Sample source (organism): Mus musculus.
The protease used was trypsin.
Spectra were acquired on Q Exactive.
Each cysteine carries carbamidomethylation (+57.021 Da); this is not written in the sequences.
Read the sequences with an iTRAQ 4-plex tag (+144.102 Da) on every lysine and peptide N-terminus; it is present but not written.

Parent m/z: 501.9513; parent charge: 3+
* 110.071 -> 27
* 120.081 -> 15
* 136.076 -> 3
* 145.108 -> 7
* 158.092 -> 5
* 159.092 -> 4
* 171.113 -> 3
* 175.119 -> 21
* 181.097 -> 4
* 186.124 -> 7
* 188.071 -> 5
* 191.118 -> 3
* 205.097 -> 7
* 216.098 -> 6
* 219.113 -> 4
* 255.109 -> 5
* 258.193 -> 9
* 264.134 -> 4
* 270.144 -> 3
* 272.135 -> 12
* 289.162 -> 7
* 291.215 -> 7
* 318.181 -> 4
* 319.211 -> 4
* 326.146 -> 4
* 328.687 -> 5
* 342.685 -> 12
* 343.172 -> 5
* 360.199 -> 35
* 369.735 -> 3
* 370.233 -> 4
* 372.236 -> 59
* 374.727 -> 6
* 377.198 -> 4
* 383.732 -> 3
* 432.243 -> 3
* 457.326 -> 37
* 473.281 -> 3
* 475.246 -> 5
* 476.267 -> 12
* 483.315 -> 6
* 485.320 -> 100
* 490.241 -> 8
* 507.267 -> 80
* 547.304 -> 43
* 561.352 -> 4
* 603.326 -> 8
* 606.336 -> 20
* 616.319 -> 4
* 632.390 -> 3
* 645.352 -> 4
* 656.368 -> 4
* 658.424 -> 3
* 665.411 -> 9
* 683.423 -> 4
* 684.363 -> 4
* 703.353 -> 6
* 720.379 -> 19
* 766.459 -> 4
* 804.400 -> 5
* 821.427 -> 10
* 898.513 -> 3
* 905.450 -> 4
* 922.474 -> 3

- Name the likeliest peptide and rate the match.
  LNIPTTNVFANR (confident, 99%)

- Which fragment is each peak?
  {"y1 +R": 175.119, "y2 +N": 289.162, "y3 +A": 360.199, "y4 +F": 507.267, "y5 +V": 606.336, "y6 +N": 720.379, "y7 +T": 821.427, "y8 +T": 922.474, "b1 +L": 258.193, "b2 +N": 372.236, "b3 +I": 485.320, "b5 +PT": 683.423, "b7 +TN": 898.513, "y1-NH3": 158.092, "y2-NH3": 272.135, "y3-NH3": 343.172, "y4-NH3": 490.241, "y6-NH3": 703.353, "y7-NH3": 804.400, "y8-NH3": 905.450, "b5-H2O": 665.411, "b6-H2O": 766.459, "a3": 457.326, "int FA-CO": 191.118, "int TN": 216.098, "int FA": 219.113, "int VFA": 318.181, "immonium F": 120.081, "tag ion": 145.108}